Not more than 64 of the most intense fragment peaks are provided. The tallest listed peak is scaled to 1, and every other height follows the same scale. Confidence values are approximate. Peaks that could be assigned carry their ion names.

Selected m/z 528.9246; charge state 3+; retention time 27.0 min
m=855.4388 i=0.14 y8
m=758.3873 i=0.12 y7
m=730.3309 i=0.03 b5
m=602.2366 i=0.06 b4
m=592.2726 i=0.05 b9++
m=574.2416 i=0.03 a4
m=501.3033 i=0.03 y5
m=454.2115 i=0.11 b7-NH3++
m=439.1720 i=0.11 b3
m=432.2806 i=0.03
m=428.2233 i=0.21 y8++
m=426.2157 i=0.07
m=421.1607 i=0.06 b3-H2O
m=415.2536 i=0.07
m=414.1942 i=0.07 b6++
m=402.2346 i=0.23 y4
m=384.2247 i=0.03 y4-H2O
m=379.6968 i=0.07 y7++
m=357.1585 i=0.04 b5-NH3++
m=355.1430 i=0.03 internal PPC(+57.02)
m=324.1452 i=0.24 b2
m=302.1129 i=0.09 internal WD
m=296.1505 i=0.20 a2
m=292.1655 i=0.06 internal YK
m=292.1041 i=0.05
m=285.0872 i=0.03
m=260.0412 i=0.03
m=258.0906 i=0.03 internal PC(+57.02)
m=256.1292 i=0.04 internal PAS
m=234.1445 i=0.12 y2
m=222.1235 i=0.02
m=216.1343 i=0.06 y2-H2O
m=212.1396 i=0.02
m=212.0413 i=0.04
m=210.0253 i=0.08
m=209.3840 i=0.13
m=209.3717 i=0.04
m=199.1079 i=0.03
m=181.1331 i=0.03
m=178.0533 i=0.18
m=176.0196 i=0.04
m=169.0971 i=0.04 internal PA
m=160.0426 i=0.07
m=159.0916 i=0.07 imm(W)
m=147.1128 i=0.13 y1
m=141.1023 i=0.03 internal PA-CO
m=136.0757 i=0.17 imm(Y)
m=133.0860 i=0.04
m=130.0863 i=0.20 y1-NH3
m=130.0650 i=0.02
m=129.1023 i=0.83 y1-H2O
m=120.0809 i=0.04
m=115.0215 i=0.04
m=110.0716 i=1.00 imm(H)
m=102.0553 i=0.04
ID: HWDYKPPC(+57.02)VPASK
ID confidence: 0.99
PTMs: carbamidomethylation on C8
Elemental formula: C73H105N19O19S
Share of listed intensity explained: 81%
Backbone bonds with an ion: 9 of 12
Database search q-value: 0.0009
Neutral mass: 1583.752 Da

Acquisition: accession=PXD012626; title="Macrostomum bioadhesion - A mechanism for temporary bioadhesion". The analysed material came from Macrostomum lignano. The sample was digested using trypsin. Fragment spectra were generated by HCD and measured on Q Exactive.